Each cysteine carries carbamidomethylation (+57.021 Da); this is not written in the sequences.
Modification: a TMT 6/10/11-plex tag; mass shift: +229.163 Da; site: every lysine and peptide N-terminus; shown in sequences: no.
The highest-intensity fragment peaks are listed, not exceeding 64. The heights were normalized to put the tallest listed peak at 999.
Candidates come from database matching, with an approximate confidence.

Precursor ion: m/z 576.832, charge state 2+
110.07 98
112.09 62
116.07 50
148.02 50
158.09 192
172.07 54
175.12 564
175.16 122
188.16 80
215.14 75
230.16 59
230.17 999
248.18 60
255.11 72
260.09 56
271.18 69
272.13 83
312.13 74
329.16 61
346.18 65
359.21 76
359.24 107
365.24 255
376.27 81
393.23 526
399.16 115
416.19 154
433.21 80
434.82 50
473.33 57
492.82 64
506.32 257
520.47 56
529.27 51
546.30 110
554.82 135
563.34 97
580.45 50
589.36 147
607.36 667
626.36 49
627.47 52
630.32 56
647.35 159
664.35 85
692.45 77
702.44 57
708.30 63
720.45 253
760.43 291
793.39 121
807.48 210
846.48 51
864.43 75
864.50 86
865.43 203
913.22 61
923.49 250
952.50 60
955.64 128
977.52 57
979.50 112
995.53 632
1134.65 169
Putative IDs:
1. YITISGNR (confidence 0.99)
Backbone bonds with an ion: 7 of 7
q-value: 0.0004
From protein: Dystonin (Dst, Q91ZU6)
Residues: 3908-3915
Organism: Mus musculus
Precursor neutral mass: 1151.649 Da
Fragment assignments: 112.09 -> imm(R-17), 158.09 -> y1-17, 172.07 -> internal GN, 175.12 -> y1, 215.14 -> internal IT, 230.17 -> cleaved tag, 272.13 -> y2-17, 329.16 -> y3-17, 346.18 -> y3, 365.24 -> a1, 393.23 -> b1, 416.19 -> y4-17, 433.21 -> y4, 506.32 -> b2, 529.27 -> y5-17, 546.30 -> y5, 589.36 -> b3-18, 607.36 -> b3, 630.32 -> y6-17, 647.35 -> y6, 692.45 -> a4, 702.44 -> b4-18, 720.45 -> b4, 760.43 -> y7, 807.48 -> b5, 846.48 -> b6-18, 864.50 -> b6

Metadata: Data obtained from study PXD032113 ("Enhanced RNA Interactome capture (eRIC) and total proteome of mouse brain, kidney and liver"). The sample was taken from Mus musculus. Recorded for this sample: strain: C57BL/6J; genotype: wild type. The protein sample was treated with trypsin for digestion. For these measurements the instrument was Orbitrap Fusion Lumos.